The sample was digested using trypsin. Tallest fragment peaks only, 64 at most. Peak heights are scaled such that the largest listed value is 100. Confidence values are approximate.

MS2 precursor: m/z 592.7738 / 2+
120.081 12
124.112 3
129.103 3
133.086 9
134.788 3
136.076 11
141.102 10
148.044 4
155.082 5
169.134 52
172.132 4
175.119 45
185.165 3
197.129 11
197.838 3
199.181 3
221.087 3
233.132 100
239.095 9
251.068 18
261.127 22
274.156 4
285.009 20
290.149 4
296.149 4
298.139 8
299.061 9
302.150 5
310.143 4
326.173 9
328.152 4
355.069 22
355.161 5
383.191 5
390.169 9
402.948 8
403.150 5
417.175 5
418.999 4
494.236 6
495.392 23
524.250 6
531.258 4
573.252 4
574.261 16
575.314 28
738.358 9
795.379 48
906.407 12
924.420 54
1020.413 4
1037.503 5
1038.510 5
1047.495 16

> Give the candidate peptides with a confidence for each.
M(ox)IEGFPGFDR
Confidence in the match: 0.99

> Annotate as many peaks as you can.
120.081: immonium F | 155.082: internal PG | 175.119: y1 | 197.129: b2-CH4SO | 233.132: a2 | 261.127: b2 | 290.149: y2 | 296.149: y5 2+ | 302.150: internal GFP | 326.173: b3-CH4SO | 383.191: b4-CH4SO | 390.169: b3 | 417.175: internal PGFD | 494.236: y4 | 574.261: y5-NH3 | 738.358: y6 | 795.379: y7 | 906.407: y8-H2O | 924.420: y8 | 1037.503: y9 | 1038.510: y9 isotope

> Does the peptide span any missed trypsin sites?
None present.

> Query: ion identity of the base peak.
The peak at m/z 233.132 comes from a2, that is, the first 2 residues (MI), charge 1+, minus CO.

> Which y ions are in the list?
y1, y2, y4, y5, y6, y7, y8 and y9.